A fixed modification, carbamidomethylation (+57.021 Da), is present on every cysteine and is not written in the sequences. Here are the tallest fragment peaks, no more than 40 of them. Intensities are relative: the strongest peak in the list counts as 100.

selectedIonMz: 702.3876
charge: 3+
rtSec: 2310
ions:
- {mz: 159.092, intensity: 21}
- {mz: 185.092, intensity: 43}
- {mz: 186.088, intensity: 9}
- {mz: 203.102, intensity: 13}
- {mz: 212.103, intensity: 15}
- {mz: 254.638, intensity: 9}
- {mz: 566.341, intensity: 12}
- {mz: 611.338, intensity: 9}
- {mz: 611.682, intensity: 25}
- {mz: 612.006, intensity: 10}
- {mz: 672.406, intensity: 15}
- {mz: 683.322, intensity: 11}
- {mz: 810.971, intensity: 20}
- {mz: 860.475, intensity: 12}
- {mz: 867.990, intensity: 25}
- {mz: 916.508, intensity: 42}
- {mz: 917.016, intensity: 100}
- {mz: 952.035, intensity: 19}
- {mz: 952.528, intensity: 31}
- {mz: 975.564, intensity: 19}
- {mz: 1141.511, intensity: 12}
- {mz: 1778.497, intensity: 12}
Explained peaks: 975.564 [y9] | 566.341 [y10^2+] | 672.406 [y12^2+] | 810.971 [y14^2+] | 867.990 [y15^2+] | 916.508 [y16^2+] | 952.035 [y17^2+] | 203.102 [b2] | 185.092 [b2-H2O] | 212.103 [int(PN)]
Match: TTAPNNYLVRPSFGLISVR
Conf.: high, 90%
Modified residues: none
Formula: C95H153N27O27
Calculated monoisotopic mass: 2104.1429 Da
Matched intensity: 46%
Bonds covered: 7 of 18
Order not fixed by the main ion series: N6-Y7, L8-V9, P11-R19

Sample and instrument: The sample: organism: Plasmodium falciparum. Cleavage enzyme: trypsin. Ions fragmented via HCD.